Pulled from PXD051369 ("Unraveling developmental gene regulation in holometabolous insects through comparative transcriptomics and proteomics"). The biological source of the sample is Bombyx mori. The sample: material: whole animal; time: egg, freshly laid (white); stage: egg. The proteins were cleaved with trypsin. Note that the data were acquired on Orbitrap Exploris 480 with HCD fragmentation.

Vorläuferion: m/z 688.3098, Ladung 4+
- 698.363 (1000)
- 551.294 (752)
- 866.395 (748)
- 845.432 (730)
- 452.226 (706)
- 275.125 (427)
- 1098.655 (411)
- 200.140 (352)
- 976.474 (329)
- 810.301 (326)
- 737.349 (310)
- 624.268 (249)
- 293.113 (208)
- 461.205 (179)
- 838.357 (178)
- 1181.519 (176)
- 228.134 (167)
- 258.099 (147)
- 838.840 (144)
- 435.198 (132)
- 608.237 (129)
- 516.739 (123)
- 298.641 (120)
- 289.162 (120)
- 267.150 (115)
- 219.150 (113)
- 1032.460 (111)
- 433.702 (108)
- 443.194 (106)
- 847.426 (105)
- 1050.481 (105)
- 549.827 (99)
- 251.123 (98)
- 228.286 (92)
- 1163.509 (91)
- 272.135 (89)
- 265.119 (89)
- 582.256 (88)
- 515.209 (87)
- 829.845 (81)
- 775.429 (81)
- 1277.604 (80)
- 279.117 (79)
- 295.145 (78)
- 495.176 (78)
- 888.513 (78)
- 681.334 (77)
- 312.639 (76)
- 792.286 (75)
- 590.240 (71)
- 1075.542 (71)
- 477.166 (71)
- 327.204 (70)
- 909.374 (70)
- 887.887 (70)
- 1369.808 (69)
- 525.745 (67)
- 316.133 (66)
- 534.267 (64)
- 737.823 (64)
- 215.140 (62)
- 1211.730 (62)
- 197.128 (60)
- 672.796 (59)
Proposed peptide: HHWYLEPSMYESDVMFFVYNR
Confidence: confident, 99%
Other contenders: none close
Calculated mass: 2749.2094 Da | Intensity explained: 71% | Bonds covered: 16 of 20 | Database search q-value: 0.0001 | Observed mass: 2749.210 Da | Residues the ladder does not order: P7-S8, S12-D13, N20-R21
Assigned peaks:
- 698.363 (1000) [y(5)]
- 551.294 (752) [y(4)]
- 866.395 (748) [b(6)]
- 845.432 (730) [y(6)]
- 452.226 (706) [y(3)]
- 275.125 (427) [b(2)]
- 1098.655 (411) [none]
- 200.140 (352) [none]
- 976.474 (329) [y(7)]
- 810.301 (326) [none]
- 737.349 (310) [b(5)]
- 624.268 (249) [b(4)]
- 293.113 (208) [YE internal]
- 461.205 (179) [b(3)]
- 838.357 (178) [none]
- 1181.519 (176) [b(9)]
- 228.134 (167) [none]
- 258.099 (147) [none]
- 838.840 (144) [none]
- 435.198 (132) [y(3)-NH3]
- 608.237 (129) [PSMYE internal]
- 516.739 (123) [b(8)-H2O++]
- 298.641 (120) [none]
- 289.162 (120) [y(2)]
- 267.150 (115) [FF-CO internal]
- 219.150 (113) [none]
- 1032.460 (111) [none]
- 433.702 (108) [b(6)++]
- 443.194 (106) [b(3)-H2O]
- 847.426 (105) [none]
- 1050.481 (105) [b(8)]
- 549.827 (99) [none]
- 251.123 (98) [MF-CO internal]
- 228.286 (92) [none]
- 1163.509 (91) [b(9)-H2O]
- 272.135 (89) [y(2)-NH3]
- 265.119 (89) [YE-CO internal]
- 582.256 (88) [b(9)-H2O++]
- 515.209 (87) [none]
- 829.845 (81) [none]
- 775.429 (81) [none]
- 1277.604 (80) [y(10)]
- 279.117 (79) [MF internal]
- 295.145 (78) [FF internal]
- 495.176 (78) [YESD internal]
- 888.513 (78) [none]
- 681.334 (77) [y(5)-NH3]
- 312.639 (76) [b(4)++]
- 792.286 (75) [none]
- 590.240 (71) [none]
- 1075.542 (71) [y(8)]
- 477.166 (71) [none]
- 327.204 (70) [none]
- 909.374 (70) [none]
- 887.887 (70) [b(14)++]
- 1369.808 (69) [none]
- 525.745 (67) [b(8)++]
- 316.133 (66) [PSM internal]
- 534.267 (64) [y(4)-NH3]
- 737.823 (64) [none]
- 215.140 (62) [none]
- 1211.730 (62) [none]
- 197.128 (60) [none]
- 672.796 (59) [b(10)++]